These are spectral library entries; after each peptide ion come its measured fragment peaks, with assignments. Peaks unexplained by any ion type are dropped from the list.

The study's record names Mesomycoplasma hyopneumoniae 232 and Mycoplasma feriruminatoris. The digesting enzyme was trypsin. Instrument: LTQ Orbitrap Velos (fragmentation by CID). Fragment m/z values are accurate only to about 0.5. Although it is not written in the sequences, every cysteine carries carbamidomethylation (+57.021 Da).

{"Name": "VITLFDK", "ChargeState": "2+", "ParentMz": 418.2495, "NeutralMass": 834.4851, "mz": [185.1, 213.1, 296.2, 314.2, 359.7, 522.3, 574.4, 623.4, 624.4, 671.3, 718.4, 736.4], "intensity": [206, 165, 14, 26, 39, 55, 41, 999, 64, 14, 45, 35], "ann": ["a2", "b2", "b3-18", "b3", "y6-18^2", "y4", "b5", "y5", "y5 M+1", "b6-18", "y6-18", "y6"]}
Match confidence: 0.99

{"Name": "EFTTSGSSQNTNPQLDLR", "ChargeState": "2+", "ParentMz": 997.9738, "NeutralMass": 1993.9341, "mz": [403.2, 461.2, 516.4, 644.4, 723.4, 724.4, 741.5, 742.5, 779.5, 855.5, 856.5, 907.5, 956.6, 957.6, 1052.6, 1053.6, 1054.7, 1070.7, 1071.6, 1122.6, 1140.6, 1181.7, 1198.8, 1199.8, 1236.6, 1237.6, 1238.6, 1254.6, 1255.6, 1268.7, 1285.7, 1286.8, 1372.8, 1373.9, 1412.8, 1429.8, 1430.8, 1479.8, 1480.8, 1516.9, 1517.9, 1574.9, 1575.8, 1576.8], "intensity": [81, 28, 68, 33, 22, 25, 999, 343, 26, 248, 105, 26, 141, 94, 34, 40, 26, 175, 105, 53, 42, 27, 84, 53, 76, 81, 23, 133, 93, 29, 127, 65, 53, 28, 20, 101, 64, 19, 21, 45, 32, 19, 30, 19], "ann": ["y3", "b4-18", "y4", "y5", "y6-18", "y6-17", "y6", "y6 M+1", "b8-18", "y7", "y7 M+1", "b9-18", "y8", "y8 M+1", "y9-18", "y9-17", "y9-17 M+1", "y9", "y9 M+1", "b11-18", "b11", "y10-17", "y10", "y10 M+1", "b12-18", "b12-17", "b12-17 M+1", "b12", "b12 M+1", "y11-17", "y11", "y11 M+1", "y12", "y12 M+1", "y13-17", "y13", "y13 M+1", "b14", "b14 M+1", "y14", "y14 M+1", "b15-18", "b15-17", "b15-17 M+1"]}
Match confidence: 0.99

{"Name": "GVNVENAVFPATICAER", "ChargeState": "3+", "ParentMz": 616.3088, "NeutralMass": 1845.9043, "mz": [370.2, 457.0, 459.3, 465.9, 499.2, 514.5, 532.8, 535.2, 582.6, 648.5, 649.5, 657.0, 674.9, 684.3, 737.0, 749.6, 772.5, 783.6, 784.7, 789.2, 820.5, 836.9, 846.2, 917.5, 918.5, 930.5, 931.5, 1064.6], "intensity": [65, 139, 999, 82, 94, 95, 596, 323, 148, 257, 58, 107, 56, 68, 83, 332, 196, 529, 72, 88, 88, 102, 82, 472, 95, 536, 84, 117], "ann": ["b4", "b9-18^2", "y8^2", "b9^2", "b5", "b10^2", "y9^2", "y4", "y10^2", "y5", "y5 M+1", "b13^2", "y12^2", "b7", "b14^2", "y6", "b15^2", "b8", "b8 M+1", "y14^2", "y7", "b16^2 or y15-18^2", "y15^2", "y8", "y8 M+1", "b9", "b9 M+1", "y9"]}
Match confidence: 0.99

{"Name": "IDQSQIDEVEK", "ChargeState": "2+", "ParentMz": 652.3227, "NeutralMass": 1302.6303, "mz": [276.2, 329.3, 357.2, 375.3, 426.2, 444.2, 486.3, 504.3, 505.3, 529.5, 538.4, 544.3, 554.2, 572.3, 573.3, 586.9, 595.9, 601.3, 619.3, 620.3, 667.4, 668.4, 685.4, 686.5, 732.4, 733.4, 782.5, 783.5, 800.4, 801.5, 842.4, 843.5, 844.5, 860.5, 861.5, 911.5, 929.5, 947.5, 948.5, 1028.6, 1029.5, 1058.6, 1059.6, 1075.6, 1076.6, 1139.6, 1157.6, 1158.6, 1172.6, 1173.5, 1190.6, 1191.6], "intensity": [79, 35, 105, 143, 79, 88, 68, 256, 57, 999, 365, 22, 148, 181, 38, 158, 156, 53, 957, 219, 62, 75, 120, 34, 935, 246, 27, 32, 79, 29, 46, 98, 25, 447, 130, 30, 110, 711, 217, 84, 29, 127, 36, 137, 66, 27, 105, 53, 26, 43, 185, 75], "ann": ["y2", "a3", "b3", "y3", "b4-18", "b4", "y4-18", "y4", "y4 M+1", "y9-18^2", "y9^2", "a5", "b5-18", "b5", "b5 M+1", "y10-18^2", "y10^2", "y5-18", "y5", "y5 M+1", "b6-18", "b6-17", "b6", "b6 M+1", "y6", "y6 M+1", "b7-18", "b7-17", "b7", "b7 M+1", "y7-18", "y7-17", "y7-17 M+1", "y7", "y7 M+1", "b8-18", "b8", "y8", "y8 M+1", "b9", "b9 M+1", "y9-17", "y9-17 M+1", "y9", "y9 M+1", "b10-18", "b10", "b10 M+1", "y10-18", "y10-17", "y10", "y10 M+1"]}
Match confidence: 0.99